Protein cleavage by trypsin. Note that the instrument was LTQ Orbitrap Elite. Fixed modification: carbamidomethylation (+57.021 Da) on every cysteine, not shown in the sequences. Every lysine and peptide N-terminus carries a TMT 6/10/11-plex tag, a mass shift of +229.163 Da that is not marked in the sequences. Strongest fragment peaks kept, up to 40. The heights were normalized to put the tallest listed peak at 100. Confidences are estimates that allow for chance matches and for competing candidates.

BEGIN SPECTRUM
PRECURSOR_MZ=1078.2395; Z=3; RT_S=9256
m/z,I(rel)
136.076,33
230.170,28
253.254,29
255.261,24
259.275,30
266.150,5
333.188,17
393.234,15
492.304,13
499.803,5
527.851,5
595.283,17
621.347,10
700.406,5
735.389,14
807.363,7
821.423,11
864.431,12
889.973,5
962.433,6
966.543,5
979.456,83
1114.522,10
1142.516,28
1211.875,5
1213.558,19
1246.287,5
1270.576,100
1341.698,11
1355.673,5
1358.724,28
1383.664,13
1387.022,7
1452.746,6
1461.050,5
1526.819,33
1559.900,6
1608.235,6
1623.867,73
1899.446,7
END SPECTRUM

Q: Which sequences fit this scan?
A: YVENEDYAGIIIPPAPPKPDFDASR
Assignment confidence: almost certain, 99%
Alternative assignments: none found

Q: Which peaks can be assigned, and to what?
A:
mz,ion
1270.576,b9
979.456,b6
1623.867,y13
136.076,imm. Y
1526.819,y12
1358.724,y10
230.170,tag ion
1142.516,b7
1213.558,b8
333.188,y3
595.283,y5
393.234,b1
735.389,b4
1383.664,b10
492.304,b2
864.431,b5
1341.698,y10-NH3
621.347,b3
1114.522,a7
807.363,y7
962.433,b6-NH3
1355.673,a10
266.150,internal PPA

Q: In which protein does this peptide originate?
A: Sorting nexin (MGAL_10B049361, A0A8B6E5I6), residues 115 to 139 (other genes whose proteins hold it: 1).

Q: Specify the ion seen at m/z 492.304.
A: mz=492.304; ion=b2; description=the first 2 residues (YV), charge 1+

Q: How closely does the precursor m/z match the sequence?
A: m/z calculated: 1078.2359. Resulting error: +3.4 ppm.